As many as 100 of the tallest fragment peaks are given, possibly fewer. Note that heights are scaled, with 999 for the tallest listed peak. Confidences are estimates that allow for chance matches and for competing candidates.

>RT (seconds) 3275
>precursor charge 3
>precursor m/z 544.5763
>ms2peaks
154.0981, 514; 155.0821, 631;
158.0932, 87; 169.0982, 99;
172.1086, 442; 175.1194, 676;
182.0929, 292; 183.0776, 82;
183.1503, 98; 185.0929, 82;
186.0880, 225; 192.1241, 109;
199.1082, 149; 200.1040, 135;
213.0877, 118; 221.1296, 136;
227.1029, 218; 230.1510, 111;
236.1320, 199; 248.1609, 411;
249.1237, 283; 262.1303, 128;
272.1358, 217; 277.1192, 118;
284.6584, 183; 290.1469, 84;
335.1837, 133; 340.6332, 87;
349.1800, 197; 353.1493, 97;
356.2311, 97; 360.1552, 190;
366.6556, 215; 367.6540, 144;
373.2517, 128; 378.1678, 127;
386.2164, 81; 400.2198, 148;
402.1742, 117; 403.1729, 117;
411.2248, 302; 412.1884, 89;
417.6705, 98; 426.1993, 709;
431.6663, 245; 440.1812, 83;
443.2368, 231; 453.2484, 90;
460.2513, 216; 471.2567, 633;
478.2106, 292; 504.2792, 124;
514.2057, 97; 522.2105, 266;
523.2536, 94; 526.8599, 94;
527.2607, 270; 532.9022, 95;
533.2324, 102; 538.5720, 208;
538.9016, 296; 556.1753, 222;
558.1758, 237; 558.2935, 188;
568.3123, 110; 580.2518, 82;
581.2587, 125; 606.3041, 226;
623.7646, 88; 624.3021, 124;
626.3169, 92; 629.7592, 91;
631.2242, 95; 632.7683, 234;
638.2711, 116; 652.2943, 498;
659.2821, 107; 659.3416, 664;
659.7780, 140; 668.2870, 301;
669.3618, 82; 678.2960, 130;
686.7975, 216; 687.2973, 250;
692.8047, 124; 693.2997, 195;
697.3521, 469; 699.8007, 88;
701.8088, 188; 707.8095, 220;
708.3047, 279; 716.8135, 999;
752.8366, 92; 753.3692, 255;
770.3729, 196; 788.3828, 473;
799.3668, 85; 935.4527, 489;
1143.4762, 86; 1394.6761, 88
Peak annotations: y1 +R (175.1194), y3 +PN (386.2164), y4 +G (443.2368), y5 +Y (606.3041), y6 +F (753.3692), y11++ (632.7683), y12++ +A (668.2870), y13++ +P (716.8135), y13+++ (478.2106), b2 +QA (200.1040), y1-NH3 (158.0932), y2-NH3 (272.1358), y10-H2O++ (580.2518), y11-H2O++ (623.7646), y12-H2O++ (659.2821), y12-NH3++ (659.7780), y13-H2O++ (707.8095), y13-NH3++ (708.3047), b2-H2O (182.0929), b2-NH3 (183.0776), a2 (172.1086), prec-H2O+++ (538.5720), prec-NH3+++ (538.9016)
Candidates, best first:
#1 QAPASSGIEFYGPNR + a calcium ion in place of two protons (+37.947 Da) (site open) (90%)

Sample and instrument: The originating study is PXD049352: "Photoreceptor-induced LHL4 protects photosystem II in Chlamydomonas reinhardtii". Organism: Chlamydomonas reinhardtii. Digestion: trypsin. The instrument in this experiment was Orbitrap Exploris 480.